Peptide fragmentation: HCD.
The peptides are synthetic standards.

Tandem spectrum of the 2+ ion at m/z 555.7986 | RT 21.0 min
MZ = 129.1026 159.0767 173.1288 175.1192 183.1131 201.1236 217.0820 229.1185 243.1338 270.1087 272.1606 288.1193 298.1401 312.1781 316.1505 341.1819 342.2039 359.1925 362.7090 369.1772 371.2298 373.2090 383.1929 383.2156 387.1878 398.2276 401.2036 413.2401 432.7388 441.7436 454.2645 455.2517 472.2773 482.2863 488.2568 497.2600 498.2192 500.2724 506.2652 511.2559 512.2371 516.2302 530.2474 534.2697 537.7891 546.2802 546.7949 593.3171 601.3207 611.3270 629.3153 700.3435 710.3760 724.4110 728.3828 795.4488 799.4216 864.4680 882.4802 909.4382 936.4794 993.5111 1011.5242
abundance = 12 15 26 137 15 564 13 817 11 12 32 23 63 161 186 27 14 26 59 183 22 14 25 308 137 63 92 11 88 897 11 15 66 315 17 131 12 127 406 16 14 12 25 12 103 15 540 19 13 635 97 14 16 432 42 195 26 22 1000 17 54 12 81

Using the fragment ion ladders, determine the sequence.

In neutral form, the 2+ precursor at m/z 555.7986 has a mass of 1109.583 Da.

Beginning at water plus a proton (19.018), read the y ions from the C-terminus:
y1 175.1192: +156.1014 = R
y2 312.1781: +137.0589 = H
y3 383.2156: +71.0375 = A
y4 482.2863: +99.0707 = V
y5 611.3270: +129.0407 = E
y6 724.4110: +113.0840 = L/I
y7 795.4488: +71.0378 = A
y8 882.4802: +87.0314 = S
y9 1011.5242: +129.0440 = E
From the end of the y ladder to the whole peptide (MH+): 99.07 = V

b series, read from the N-terminus, beginning at a proton (1.007):
b2 229.1185: +228.1112 = a gap that fits D + L/I, or E + V, or M + P (order open)
b3 316.1505: +87.0320 = S
b4 387.1878: +71.0373 = A
b5 500.2724: +113.0846 = L/I
b6 629.3153: +129.0429 = E
b7 728.3828: +99.0675 = V
b8 799.4216: +71.0388 = A
b9 936.4794: +137.0578 = H
MH+ less water exceeds the last b ion by 156.10, corresponding to R

The assignment is VESALEVAHR, and calculation gives its mass as 1109.583 Da. These steps cannot tell L from I.

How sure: high, 99%
Fragment annotation:
m/z 175.12: y1
m/z 312.18: y2
m/z 383.22: y3
m/z 482.29: y4
m/z 611.33: y5
m/z 724.41: y6
m/z 362.71: y6++
m/z 795.45: y7
m/z 398.23: y7++
m/z 882.48: y8
m/z 441.74: y8++
m/z 1011.52: y9
m/z 506.27: y9++
m/z 229.12: b2
m/z 316.15: b3
m/z 387.19: b4
m/z 500.27: b5
m/z 629.32: b6
m/z 728.38: b7
m/z 799.42: b8
m/z 936.48: b9
m/z 593.32: y5-H2O
m/z 864.47: y8-H2O
m/z 432.74: y8-H2O++
m/z 993.51: y9-H2O
m/z 497.26: y9-H2O++
m/z 298.14: b3-H2O
m/z 369.18: b4-H2O
m/z 710.38: b7-H2O
m/z 201.12: a2
m/z 359.19: a4
m/z 472.28: a5
m/z 601.32: a6
m/z 546.79: prec-H2O++
m/z 159.08: int(SA)
m/z 217.08: int(ES)
m/z 243.13: int(LE)
m/z 270.11: int(ESA-H2O)
m/z 272.16: int(SAL)
m/z 288.12: int(ESA)
m/z 342.20: int(LEV)
m/z 401.20: int(ESAL)
m/z 413.24: int(ALEV)